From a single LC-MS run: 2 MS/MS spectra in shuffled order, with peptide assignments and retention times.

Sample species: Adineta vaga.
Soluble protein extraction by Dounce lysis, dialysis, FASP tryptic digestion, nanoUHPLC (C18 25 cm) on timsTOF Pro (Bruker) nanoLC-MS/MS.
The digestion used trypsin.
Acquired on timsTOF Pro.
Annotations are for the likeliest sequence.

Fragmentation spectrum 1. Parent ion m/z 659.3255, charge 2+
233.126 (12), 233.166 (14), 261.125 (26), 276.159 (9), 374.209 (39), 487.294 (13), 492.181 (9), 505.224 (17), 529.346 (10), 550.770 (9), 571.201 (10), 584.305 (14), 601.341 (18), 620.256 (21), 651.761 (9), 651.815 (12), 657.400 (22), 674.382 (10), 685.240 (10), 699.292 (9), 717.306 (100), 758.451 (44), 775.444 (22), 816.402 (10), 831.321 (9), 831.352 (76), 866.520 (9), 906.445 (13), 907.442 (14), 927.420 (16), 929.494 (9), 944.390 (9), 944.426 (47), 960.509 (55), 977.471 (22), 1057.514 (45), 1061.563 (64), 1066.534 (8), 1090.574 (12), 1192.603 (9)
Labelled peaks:
- 233.126: a2
- 261.125: b2
- 276.159: y2
- 374.209: b3
- 487.294: b4
- 505.224: y4
- 571.201: int PDNDE
- 584.305: b5-NH3
- 601.341: b5
- 620.256: y5
- 699.292: y6-H2O
- 717.306: y6
- 831.352: y7
- 927.420: y8-NH3
- 944.426: y8
- 1057.514: y9
Peptide matches:
1. PYLLNPDNDEK | secure
tR = 50.6 min

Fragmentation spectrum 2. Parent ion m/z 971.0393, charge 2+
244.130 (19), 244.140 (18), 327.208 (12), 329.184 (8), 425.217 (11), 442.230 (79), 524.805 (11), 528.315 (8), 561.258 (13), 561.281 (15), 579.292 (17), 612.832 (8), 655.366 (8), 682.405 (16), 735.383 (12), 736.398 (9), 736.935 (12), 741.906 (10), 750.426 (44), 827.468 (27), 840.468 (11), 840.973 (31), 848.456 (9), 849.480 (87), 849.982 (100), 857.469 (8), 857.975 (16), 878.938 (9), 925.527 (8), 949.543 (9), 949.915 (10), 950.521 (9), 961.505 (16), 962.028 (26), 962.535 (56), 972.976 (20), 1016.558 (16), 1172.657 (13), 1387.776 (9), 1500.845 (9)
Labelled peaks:
- 244.130: y2
- 329.184: int LSQ
- 425.217: b4-H2O
- 442.230: y4
- 561.281: y5-H2O
- 579.292: y5
- 735.383: y7
- 741.906: b14-NH3++
- 750.426: b14++
- 840.468: b16-H2O++
- 840.973: b16-NH3++
- 848.456: y8
- 849.480: b16++
- 849.982: b16++ iso1
- 857.469: y16++
- 857.975: y16++ iso1
- 925.527: b8
- 962.028: precursor-H2O++
- 962.535: precursor-NH3++
- 1016.558: y10
- 1172.657: y11
Peptide matches:
1. NLSQLVNRPALGVHPTPQ | secure
tR = 48.3 min